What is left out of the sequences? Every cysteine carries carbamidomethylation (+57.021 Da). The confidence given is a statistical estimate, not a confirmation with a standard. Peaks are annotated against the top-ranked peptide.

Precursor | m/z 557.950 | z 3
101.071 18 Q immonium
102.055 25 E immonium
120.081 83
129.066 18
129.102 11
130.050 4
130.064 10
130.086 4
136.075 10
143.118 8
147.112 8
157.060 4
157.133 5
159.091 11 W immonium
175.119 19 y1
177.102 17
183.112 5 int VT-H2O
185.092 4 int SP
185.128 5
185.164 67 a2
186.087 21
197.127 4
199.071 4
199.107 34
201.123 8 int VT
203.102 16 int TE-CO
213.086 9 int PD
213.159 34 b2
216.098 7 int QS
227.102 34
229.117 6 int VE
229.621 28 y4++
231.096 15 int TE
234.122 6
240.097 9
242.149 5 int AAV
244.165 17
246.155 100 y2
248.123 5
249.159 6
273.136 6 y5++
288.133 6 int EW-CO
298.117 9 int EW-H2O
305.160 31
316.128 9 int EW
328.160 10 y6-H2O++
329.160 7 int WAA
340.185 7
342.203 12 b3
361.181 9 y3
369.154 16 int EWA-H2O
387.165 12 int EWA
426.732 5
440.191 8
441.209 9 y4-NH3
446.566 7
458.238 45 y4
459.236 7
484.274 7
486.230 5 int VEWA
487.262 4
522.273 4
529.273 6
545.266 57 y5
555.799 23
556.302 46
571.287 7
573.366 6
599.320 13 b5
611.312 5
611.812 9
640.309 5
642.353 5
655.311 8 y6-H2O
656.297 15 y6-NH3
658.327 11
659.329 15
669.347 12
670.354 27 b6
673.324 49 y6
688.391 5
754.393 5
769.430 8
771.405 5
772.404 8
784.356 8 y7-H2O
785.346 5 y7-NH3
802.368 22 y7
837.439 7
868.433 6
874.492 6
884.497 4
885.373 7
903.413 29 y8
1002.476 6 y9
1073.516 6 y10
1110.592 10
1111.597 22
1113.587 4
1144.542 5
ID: LVEWAAVTEQSPDAR
Certainty: 99%
Other candidates: none
Monoisotopic mass: 1670.8264 Da; Explained intensity: 54%; Backbone bonds with an ion: 12 of 14; Precursor neutral mass: 1670.828 Da; Order not shown by the fragments: L1-V2, W4-A5
Probably co-isolated: AGGFPEPELIHYNPK (3+, m/z 556.95): b2 129.066, y1 147.112, b3 186.087, y2 244.165, y5 658.327, y7 884.497, y9 1110.592

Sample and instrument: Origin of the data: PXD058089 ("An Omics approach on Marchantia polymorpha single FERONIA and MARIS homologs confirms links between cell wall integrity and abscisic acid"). The specimen is from Marchantia polymorpha. The sample: run type: fraction series; material: thallus with rhizoids; pooled conditions: Tak-1, Tak-2, Mpfer-1, Mpmri-1; extract: strong cation exchange fractionation; fraction: SCX fraction 6. Enzyme: trypsin. MS/MS on Q Exactive Plus, fragmentation by HCD.